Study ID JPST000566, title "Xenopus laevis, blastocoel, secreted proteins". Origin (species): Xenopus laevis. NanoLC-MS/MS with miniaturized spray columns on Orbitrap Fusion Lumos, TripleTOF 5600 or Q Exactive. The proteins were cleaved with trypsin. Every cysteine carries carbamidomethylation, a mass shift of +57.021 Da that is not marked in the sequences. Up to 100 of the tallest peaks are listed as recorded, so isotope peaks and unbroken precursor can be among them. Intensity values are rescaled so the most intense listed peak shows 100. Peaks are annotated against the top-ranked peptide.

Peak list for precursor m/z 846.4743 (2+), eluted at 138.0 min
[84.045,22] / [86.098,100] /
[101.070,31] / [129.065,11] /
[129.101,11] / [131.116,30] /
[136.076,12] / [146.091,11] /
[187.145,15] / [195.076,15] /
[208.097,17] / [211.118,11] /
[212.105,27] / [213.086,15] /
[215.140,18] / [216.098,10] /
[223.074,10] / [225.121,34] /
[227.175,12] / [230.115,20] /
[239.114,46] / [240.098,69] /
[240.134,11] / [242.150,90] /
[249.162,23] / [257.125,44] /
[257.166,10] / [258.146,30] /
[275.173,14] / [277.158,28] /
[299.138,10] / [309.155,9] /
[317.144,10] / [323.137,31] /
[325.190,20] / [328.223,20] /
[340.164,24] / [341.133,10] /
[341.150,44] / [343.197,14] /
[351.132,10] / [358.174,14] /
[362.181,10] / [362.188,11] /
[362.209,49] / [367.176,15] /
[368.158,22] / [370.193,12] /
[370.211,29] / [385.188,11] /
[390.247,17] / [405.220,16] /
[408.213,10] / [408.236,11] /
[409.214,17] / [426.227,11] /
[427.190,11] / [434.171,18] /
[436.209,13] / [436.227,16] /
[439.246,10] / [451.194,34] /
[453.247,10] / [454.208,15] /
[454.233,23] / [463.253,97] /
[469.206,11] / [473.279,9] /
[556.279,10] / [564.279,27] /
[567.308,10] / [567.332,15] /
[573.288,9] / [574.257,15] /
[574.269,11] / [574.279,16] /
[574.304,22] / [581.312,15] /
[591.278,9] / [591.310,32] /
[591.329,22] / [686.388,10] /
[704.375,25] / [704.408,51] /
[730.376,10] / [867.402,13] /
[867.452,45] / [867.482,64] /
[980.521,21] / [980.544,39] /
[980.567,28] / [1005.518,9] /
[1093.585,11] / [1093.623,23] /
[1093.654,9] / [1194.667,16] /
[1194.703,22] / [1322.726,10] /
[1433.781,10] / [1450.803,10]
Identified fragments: 84.045 Imm-Q-NH3 | 86.098 Imm-L/I | 101.070 Imm-Q | 129.101 y1-H2O+ | 136.076 Imm-Y | 225.121 b2-NH3+ | 242.150 b2+ | 257.166 y2-H2O+ | 258.146 y2-NH3+ | 275.173 y2+ | 299.138 int QTS-H2O | 317.144 int QTS | 325.190 int QTL-H2O | 328.223 int TLL | 340.164 int QQT-H2O | 343.197 int QTL | 358.174 int QQT | 362.209 y3+ | 370.211 b3+ | 385.188 int QQQ | 405.220 int YLQ | 463.253 y4+ | 573.288 y5-H2O+ | 574.279 y5-NH3+ | 581.312 b5-H2O+ | 591.310 y5+ | 686.388 y6-H2O+ | 704.408 y6+ | 867.452 y7+ | 980.544 y8+ | 1093.623 y9+ | 1194.667 y10+ | 1322.726 y11+ | 1433.781 y12-NH3+ | 1450.803 y12+
Shortlist:
#1 IQQQTLLYLQTSQK	99%
Mods: none; Chemical formula: C75H126N20O24; Error: +5.1 ppm; Cleavages seen: 11 of 13; Order not shown by the fragments: I1-Q2, Q13-K14